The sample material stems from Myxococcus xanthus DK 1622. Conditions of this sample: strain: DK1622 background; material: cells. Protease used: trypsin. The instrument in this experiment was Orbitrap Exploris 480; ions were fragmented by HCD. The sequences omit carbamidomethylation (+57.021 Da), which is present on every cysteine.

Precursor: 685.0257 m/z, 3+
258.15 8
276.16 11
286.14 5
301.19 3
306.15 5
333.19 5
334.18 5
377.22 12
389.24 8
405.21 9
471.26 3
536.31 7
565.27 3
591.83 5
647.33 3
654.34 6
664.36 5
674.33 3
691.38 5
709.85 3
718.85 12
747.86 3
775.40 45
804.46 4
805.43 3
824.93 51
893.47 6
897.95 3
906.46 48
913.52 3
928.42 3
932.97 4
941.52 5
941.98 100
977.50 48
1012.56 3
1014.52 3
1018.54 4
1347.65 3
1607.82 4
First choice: VAAYVLEREETQQFLEK
ID confidence: very high, 99%
Mods: none
Formula: C92H145N23O30
Calculated monoisotopic mass: 2052.0528 Da
Precursor mass error: +1.2 ppm
Explained intensity: 84%
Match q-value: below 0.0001
Protein match: Nucleotide-binding protein MXAN_6564 (MXAN_6564, Q1CY37)
Residues: 210-226
Protein's organism: Myxococcus xanthus
Precursor neutral mass: 2052.055 Da
Fragment ions:
y2-H2O: 258.15
y2: 276.16
internal-AAY: 306.15
internal-AYV: 334.18
a4: 377.22
y3: 389.24
b4: 405.21
y4: 536.31
y10²⁺: 654.34
y11-H2O²⁺: 709.85
y11²⁺: 718.85
y12²⁺: 775.40
y13²⁺: 824.93
y7: 893.47
y14-NH3²⁺: 897.95
y14²⁺: 906.46
y15-H2O²⁺: 932.97
y15²⁺: 941.98
y16²⁺: 977.50
b9-NH3: 1014.52
Likely interfering peptide: ADVAAHITGTVWK (2+), giving b3 286.14, y2 333.19, b6 565.27, y6 691.38, y7 804.46, y8 941.52, y9 1012.56